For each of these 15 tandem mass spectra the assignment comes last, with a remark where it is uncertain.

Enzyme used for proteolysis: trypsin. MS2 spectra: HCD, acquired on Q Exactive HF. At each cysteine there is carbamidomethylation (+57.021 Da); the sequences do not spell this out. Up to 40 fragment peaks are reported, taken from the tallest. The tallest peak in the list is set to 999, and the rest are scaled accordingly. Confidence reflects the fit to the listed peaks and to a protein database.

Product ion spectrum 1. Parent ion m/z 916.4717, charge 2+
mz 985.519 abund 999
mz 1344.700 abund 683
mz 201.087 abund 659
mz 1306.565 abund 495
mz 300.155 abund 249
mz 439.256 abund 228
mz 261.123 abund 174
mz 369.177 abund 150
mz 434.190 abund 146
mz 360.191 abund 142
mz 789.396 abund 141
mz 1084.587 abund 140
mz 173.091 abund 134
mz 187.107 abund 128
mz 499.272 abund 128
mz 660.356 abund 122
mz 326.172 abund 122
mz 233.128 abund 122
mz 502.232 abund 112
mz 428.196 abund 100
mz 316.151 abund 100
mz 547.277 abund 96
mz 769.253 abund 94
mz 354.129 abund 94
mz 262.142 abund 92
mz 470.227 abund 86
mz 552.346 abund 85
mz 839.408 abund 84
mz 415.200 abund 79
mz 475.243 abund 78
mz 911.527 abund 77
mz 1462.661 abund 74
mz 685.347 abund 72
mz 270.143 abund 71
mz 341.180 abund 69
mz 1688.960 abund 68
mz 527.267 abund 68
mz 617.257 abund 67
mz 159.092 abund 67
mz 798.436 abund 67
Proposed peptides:
#1 AEVSTPYVPVELIGDDK [confident, 99%]
Marked peaks: {"985.519": "y9", "1344.700": "y12", "201.087": "b2", "300.155": "b3", "439.256": "internal-PVEL", "261.123": "internal-PY", "369.177": "b4-H2O", "434.190": "y4", "360.191": "internal-PYV", "789.396": "y7", "1084.587": "y10", "173.091": "a2", "187.107": "internal-VS", "660.356": "y6", "326.172": "internal-PVE", "233.128": "internal-PY-CO", "316.151": "internal-EVS", "547.277": "y5", "262.142": "y2", "470.227": "b5-H2O"}

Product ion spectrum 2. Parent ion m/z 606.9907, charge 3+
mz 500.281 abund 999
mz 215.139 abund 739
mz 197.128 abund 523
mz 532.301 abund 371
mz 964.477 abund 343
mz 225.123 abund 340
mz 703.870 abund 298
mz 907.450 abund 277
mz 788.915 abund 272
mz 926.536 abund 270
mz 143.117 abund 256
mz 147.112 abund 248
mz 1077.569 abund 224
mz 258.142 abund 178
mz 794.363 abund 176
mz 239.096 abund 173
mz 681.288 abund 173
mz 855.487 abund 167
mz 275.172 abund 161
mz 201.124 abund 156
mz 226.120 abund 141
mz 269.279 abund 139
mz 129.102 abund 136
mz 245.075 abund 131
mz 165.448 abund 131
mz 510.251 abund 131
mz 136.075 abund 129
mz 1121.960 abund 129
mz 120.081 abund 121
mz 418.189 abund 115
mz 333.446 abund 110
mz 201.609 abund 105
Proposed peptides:
#1 ELGLDEVHAELLPQQK [confident, 98%]
Marked peaks: {"500.281": "y4", "215.139": "a2", "532.301": "y9(2+)", "964.477": "b9", "225.123": "b2-H2O", "703.870": "y12(2+)", "788.915": "y14(2+)", "926.536": "y8", "147.112": "y1", "258.142": "y2-NH3", "855.487": "y7", "275.172": "y2", "226.120": "internal-PQ", "129.102": "y1-H2O", "245.075": "internal-DE", "510.251": "b5-H2O"}

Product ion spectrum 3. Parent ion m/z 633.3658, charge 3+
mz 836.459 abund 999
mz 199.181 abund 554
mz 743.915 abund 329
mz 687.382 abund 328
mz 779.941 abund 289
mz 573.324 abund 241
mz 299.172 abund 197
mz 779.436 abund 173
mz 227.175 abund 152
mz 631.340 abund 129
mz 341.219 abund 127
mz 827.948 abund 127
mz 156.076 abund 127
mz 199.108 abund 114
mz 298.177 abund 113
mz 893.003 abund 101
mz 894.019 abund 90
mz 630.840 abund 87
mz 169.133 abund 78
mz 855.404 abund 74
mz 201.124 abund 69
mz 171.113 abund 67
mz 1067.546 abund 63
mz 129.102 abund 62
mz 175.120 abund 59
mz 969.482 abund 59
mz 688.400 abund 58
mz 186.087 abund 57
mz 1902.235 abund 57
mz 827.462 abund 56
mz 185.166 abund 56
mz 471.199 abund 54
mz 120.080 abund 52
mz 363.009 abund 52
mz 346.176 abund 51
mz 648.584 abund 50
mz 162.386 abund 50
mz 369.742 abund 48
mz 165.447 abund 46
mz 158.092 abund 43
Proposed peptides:
#1 IINALIDQANRVTLTSR [leaning, 65%]
#2 IINALLDQANRVTLTSR [doubtful, 35%]
Marked peaks for the first candidate: {"836.459": "y15(2+)", "199.181": "a2", "743.915": "y13(2+)", "687.382": "y12(2+)", "779.941": "y14(2+) isotope", "573.324": "y10(2+)", "299.172": "internal-INA", "779.436": "y14(2+)", "227.175": "b2", "631.340": "y11(2+) isotope", "341.219": "b3", "827.948": "y15-NH3(2+)", "893.003": "y16(2+)", "630.840": "y11(2+)", "201.124": "internal-VT", "175.120": "y1", "186.087": "internal-NA", "827.462": "y15-H2O(2+)", "346.176": "y3-NH3", "158.092": "y1-NH3"}

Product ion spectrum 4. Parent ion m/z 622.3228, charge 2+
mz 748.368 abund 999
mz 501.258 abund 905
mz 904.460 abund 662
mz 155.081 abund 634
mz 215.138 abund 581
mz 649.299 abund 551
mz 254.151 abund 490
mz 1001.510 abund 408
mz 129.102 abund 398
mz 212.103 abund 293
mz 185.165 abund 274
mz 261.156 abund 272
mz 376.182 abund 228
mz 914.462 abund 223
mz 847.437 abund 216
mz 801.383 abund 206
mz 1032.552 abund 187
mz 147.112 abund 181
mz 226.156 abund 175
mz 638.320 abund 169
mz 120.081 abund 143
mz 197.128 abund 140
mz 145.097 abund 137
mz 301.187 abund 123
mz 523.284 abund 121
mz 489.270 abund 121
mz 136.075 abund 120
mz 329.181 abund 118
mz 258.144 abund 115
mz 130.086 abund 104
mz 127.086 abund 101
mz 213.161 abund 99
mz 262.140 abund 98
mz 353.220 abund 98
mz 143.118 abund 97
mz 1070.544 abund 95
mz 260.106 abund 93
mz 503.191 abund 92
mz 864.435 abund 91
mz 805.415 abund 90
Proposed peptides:
#1 ELPGVVCLNDK [confident, 99%]
Marked peaks: {"748.368": "y6", "501.258": "y9(2+)", "904.460": "y8", "155.081": "internal-PG", "215.138": "a2", "649.299": "y5", "254.151": "internal-PGV", "1001.510": "y9", "129.102": "y1-H2O", "376.182": "y3", "847.437": "y7", "147.112": "y1", "489.270": "y4", "130.086": "y1-NH3", "127.086": "internal-PG-CO", "262.140": "y2", "353.220": "internal-PGVV", "260.106": "internal-VC", "503.191": "internal-CLND"}

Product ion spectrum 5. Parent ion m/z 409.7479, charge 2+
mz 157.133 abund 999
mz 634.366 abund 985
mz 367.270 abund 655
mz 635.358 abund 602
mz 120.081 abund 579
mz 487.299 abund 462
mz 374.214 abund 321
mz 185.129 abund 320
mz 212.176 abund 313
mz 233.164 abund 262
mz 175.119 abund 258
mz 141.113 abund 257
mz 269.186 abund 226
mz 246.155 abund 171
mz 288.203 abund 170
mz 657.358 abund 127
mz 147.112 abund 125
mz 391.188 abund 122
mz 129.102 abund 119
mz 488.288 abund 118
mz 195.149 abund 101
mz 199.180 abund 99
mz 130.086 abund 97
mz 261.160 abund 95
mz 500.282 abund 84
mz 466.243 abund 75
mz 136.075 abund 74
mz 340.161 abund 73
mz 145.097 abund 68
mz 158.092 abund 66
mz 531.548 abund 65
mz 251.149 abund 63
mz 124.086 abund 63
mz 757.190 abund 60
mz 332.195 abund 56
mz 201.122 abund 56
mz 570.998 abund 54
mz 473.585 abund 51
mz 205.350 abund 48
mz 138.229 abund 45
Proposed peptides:
#1 AIFLQAR [tentative, 40%]
#2 ALFLQAR [tentative, 40%]
#3 something else [doubtful, 20%]
Marked peaks for the first candidate: {"157.133": "a2", "634.366": "y5", "120.081": "F immonium", "487.299": "y4", "374.214": "y3", "185.129": "b2", "233.164": "internal-IF-CO", "175.119": "y1", "246.155": "y2", "261.160": "internal-IF", "158.092": "y1-NH3", "332.195": "b3"}

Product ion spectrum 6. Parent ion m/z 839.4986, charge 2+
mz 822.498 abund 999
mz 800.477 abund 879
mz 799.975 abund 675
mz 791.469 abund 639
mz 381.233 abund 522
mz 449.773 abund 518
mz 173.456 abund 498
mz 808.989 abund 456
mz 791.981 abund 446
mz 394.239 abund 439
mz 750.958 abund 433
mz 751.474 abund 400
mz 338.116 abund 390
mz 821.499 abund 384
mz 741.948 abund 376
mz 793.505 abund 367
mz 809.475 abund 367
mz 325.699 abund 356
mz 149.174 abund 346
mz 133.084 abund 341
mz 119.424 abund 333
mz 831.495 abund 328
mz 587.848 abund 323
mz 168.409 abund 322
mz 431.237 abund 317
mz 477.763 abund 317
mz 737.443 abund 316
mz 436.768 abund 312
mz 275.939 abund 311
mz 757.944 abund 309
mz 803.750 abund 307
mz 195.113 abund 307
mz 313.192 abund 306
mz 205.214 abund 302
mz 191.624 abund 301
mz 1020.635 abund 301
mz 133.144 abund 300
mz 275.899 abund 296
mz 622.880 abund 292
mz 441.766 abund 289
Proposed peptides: unidentified

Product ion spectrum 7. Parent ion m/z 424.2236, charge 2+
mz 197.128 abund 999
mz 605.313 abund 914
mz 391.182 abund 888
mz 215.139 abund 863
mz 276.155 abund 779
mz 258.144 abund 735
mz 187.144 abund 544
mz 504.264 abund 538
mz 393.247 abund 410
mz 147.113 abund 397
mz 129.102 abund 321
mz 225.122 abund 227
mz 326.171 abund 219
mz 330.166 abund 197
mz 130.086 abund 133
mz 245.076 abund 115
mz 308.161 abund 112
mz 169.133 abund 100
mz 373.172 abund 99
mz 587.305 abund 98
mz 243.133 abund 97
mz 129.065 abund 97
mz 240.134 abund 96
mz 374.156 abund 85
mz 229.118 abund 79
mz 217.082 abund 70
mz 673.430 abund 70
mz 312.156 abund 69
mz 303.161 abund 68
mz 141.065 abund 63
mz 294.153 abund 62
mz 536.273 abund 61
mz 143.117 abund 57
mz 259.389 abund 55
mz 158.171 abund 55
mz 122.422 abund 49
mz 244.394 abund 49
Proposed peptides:
#1 ELTLDEK [fairly confident, 90%]
Marked peaks: {"605.313": "y5", "391.182": "y3", "215.139": "a2", "276.155": "y2", "258.144": "y2-H2O", "504.264": "y4", "147.113": "y1", "129.102": "y1-H2O", "225.122": "b2-H2O", "326.171": "b3-H2O", "330.166": "internal-TLD", "130.086": "y1-NH3", "245.076": "internal-DE", "373.172": "y3-H2O", "587.305": "y5-H2O", "243.133": "b2", "374.156": "y3-NH3", "229.118": "internal-LD", "217.082": "internal-DE-CO", "312.156": "internal-TLD-H2O", "303.161": "y5(2+)", "294.153": "y5-H2O(2+)"}

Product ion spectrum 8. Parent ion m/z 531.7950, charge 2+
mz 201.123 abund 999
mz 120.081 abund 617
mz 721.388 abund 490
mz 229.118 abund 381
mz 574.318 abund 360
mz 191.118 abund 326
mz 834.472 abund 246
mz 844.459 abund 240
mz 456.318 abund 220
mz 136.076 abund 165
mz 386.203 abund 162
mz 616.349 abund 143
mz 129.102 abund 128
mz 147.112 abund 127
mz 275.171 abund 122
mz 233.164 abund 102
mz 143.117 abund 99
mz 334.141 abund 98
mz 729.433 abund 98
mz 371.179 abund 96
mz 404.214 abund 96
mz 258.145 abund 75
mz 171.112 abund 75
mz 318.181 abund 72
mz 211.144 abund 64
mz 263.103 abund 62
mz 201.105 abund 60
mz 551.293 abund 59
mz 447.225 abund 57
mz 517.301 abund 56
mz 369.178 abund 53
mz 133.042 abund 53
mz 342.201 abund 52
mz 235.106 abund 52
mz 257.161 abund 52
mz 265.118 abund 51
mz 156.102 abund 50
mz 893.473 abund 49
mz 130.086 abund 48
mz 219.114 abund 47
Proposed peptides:
#1 DIIFGIEQK [confident, 99%]
Marked peaks: {"201.123": "a2", "120.081": "F immonium", "721.388": "y6", "229.118": "b2", "574.318": "y5", "834.472": "y7", "386.203": "y3-H2O", "129.102": "y1-H2O", "147.112": "y1", "275.171": "y2", "143.117": "internal-GI-CO", "404.214": "y3", "258.145": "y2-NH3", "171.112": "internal-GI", "318.181": "internal-IFG", "447.225": "internal-FGIE", "517.301": "y4", "342.201": "b3", "257.161": "y2-H2O", "130.086": "y1-NH3"}

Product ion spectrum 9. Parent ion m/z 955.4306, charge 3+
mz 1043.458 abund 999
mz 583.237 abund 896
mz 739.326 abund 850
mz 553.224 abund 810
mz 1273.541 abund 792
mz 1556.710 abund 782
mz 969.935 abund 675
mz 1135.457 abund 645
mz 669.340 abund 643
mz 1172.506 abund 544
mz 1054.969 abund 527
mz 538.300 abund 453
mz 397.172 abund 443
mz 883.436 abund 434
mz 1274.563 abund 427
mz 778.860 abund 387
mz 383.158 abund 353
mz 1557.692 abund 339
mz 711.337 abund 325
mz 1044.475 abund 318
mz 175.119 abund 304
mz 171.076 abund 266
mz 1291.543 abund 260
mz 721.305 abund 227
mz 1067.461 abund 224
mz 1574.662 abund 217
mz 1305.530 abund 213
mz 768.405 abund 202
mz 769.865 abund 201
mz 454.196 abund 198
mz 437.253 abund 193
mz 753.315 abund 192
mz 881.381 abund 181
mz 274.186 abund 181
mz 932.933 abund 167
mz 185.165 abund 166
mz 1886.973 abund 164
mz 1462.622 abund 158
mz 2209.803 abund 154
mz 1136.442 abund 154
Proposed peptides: no confident match

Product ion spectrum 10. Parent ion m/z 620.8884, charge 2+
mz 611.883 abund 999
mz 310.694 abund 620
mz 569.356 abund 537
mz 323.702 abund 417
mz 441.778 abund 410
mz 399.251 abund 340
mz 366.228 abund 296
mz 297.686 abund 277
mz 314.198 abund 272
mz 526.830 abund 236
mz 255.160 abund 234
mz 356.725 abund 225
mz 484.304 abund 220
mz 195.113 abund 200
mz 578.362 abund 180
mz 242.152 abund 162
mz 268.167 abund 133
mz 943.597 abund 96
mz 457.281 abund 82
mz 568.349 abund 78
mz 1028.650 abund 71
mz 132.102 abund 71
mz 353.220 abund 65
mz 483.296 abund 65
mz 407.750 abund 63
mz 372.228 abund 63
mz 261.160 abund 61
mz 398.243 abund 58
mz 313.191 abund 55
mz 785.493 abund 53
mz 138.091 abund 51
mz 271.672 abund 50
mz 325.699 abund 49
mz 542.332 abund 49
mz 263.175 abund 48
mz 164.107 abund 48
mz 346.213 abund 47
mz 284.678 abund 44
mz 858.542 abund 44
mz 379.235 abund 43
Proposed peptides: not identified

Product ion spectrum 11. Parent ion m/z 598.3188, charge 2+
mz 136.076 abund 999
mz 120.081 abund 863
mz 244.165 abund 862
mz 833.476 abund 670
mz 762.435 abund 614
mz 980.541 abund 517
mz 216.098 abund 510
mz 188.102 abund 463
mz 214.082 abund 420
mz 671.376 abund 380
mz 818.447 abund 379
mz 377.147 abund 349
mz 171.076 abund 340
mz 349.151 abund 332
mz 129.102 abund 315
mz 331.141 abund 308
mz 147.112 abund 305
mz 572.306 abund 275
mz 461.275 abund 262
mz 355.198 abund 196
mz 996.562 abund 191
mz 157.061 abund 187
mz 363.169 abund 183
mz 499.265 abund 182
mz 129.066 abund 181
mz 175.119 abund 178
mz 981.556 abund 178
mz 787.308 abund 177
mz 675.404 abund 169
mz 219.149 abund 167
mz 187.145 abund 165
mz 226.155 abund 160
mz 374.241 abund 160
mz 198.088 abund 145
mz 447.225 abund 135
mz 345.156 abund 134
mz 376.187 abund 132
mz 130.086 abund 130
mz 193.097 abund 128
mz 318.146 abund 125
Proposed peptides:
#1 NTFASTLSGAVK [confident, 99%]
Marked peaks: {"120.081": "F immonium", "833.476": "y9", "762.435": "y8", "980.541": "y10", "216.098": "b2", "188.102": "a2", "129.102": "y1-H2O", "147.112": "y1", "461.275": "y5", "363.169": "b3", "129.066": "internal-GA", "675.404": "y7", "374.241": "y4", "198.088": "b2-H2O", "345.156": "b3-H2O", "130.086": "y1-NH3"}

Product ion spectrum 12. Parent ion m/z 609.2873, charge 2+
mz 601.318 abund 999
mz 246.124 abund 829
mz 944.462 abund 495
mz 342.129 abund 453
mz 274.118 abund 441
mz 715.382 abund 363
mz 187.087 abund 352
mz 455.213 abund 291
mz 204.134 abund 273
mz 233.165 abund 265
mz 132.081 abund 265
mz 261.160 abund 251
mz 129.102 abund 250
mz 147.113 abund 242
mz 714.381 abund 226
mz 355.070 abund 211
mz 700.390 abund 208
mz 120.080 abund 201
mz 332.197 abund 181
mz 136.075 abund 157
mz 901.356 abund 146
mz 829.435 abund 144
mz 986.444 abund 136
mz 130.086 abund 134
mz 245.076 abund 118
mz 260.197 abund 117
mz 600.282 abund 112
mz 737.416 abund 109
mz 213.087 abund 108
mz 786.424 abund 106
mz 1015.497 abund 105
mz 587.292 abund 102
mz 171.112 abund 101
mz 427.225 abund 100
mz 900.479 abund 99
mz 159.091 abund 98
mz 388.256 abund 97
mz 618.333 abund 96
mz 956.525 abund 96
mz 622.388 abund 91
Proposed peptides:
#1 SWDEVPDEIK [confident, 98%]
Marked peaks: {"601.318": "y5", "246.124": "a2", "944.462": "y8", "342.129": "internal-PDE", "274.118": "b2", "455.213": "internal-PDEI", "129.102": "y1-H2O", "147.113": "y1", "700.390": "y6", "829.435": "y7", "130.086": "y1-NH3", "245.076": "internal-DE", "260.197": "y2", "600.282": "parent-H2O(2+)", "213.087": "internal-PD", "159.091": "W immonium"}

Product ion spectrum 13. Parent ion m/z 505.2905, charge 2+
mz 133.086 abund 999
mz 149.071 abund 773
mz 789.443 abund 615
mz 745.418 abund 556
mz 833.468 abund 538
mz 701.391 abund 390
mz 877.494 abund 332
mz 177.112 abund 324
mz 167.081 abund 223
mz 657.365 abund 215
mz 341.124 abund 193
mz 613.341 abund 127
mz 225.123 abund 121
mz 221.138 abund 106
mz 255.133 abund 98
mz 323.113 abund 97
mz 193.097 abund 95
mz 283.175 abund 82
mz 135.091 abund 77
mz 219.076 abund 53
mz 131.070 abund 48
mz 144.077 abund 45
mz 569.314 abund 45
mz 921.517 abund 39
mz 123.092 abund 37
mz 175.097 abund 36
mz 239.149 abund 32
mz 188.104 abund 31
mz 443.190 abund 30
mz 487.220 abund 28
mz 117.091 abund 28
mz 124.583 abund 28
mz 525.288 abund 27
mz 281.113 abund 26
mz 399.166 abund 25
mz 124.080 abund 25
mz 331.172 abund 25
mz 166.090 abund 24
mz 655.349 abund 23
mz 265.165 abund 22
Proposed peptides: unidentified

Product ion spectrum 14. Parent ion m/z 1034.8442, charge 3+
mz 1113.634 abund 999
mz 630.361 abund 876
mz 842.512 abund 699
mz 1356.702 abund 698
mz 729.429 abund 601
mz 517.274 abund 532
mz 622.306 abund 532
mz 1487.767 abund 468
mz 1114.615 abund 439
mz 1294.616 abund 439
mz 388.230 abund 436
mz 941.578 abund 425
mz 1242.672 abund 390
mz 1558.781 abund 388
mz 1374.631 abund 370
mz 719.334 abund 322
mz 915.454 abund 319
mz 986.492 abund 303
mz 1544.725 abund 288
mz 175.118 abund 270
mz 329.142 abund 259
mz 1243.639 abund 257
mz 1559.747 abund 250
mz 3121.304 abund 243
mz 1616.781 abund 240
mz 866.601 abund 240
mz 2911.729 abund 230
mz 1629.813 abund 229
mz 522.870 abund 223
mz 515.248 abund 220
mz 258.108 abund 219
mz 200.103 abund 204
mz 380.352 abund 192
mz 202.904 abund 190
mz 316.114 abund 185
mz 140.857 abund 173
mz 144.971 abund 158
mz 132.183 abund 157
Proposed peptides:
#1 KADEAFGPVAQEMVAAMNEGDVLVLENVR [fairly confident, 85%]
#2 KADEAFGPAVQEMVAAMNEGDVLVLENVR [doubtful, 10%]
Marked peaks for the first candidate: {"1113.634": "y10", "630.361": "y5", "842.512": "y7", "1356.702": "y12", "729.429": "y6", "517.274": "y4", "622.306": "b12(2+)", "1487.767": "y13", "388.230": "y3", "941.578": "y8", "1242.672": "y11", "1558.781": "y14", "1374.631": "b13", "719.334": "b7", "915.454": "b9", "986.492": "b10", "1544.725": "b15", "175.118": "y1", "1629.813": "y15", "515.248": "b5", "258.108": "internal-QE", "200.103": "internal-AQ", "316.114": "internal-ADE"}

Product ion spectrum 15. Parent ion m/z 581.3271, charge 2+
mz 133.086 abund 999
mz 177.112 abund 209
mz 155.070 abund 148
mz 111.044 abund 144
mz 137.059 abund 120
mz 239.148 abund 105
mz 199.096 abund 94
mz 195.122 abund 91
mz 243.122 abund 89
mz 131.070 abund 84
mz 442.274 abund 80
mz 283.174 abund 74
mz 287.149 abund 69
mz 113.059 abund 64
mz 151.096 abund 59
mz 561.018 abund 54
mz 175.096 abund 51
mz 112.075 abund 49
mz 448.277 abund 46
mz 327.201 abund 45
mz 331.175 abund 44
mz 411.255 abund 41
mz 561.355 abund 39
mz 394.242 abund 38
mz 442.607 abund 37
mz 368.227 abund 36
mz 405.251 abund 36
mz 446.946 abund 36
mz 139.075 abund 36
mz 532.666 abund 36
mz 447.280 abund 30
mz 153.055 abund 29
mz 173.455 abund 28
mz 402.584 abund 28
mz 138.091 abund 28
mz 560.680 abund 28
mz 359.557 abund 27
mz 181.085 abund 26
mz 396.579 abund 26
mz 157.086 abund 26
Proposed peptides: not identified